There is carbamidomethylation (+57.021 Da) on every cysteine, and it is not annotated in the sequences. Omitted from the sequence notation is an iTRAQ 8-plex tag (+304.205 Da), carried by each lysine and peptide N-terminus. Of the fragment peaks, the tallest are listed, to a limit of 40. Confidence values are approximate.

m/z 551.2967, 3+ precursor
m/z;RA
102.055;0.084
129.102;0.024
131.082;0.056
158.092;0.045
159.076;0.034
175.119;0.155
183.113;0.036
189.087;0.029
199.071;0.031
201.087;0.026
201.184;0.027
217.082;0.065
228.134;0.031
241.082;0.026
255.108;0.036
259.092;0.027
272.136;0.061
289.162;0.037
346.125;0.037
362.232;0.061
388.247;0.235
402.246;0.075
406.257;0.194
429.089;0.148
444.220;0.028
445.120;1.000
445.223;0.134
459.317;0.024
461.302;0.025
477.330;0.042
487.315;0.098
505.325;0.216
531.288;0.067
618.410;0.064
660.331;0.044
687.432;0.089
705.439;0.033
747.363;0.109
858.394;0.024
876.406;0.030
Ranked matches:
- TVLSAESEELNR	99%
Modifications: only the fixed ones
Chemical formula: C62[13C]7H118N19[15N]O26
Theoretical neutral mass: 1650.8731 Da
Error: -2.9 ppm
Explained intensity: 42%
Bonds covered: 11 of 11
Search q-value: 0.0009
Identified fragments: 175.119 is y1 +R | 289.162 is y2 +N | 402.246 is y3 +L | 531.288 is y4 +E | 660.331 is y5 +E | 747.363 is y6 +S | 876.406 is y7 +E | 406.257 is b1 +T | 505.325 is b2 +V | 618.410 is b3 +L | 705.439 is b4 +S | 158.092 is y1-NH3 | 272.136 is y2-NH3 | 858.394 is y7-H2O | 487.315 is b2-H2O | 687.432 is b4-H2O | 477.330 is a2 | 346.125 is internal ESE | 102.055 is imm E

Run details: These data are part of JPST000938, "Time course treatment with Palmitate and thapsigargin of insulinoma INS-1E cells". Species sampled: Rattus rattus. Conditions of this sample: material: INS-1E insulinoma cells; strain: INS-1E. enzyme=trypsin. MS instrument: LTQ Orbitrap Velos | fragmentation: HCD.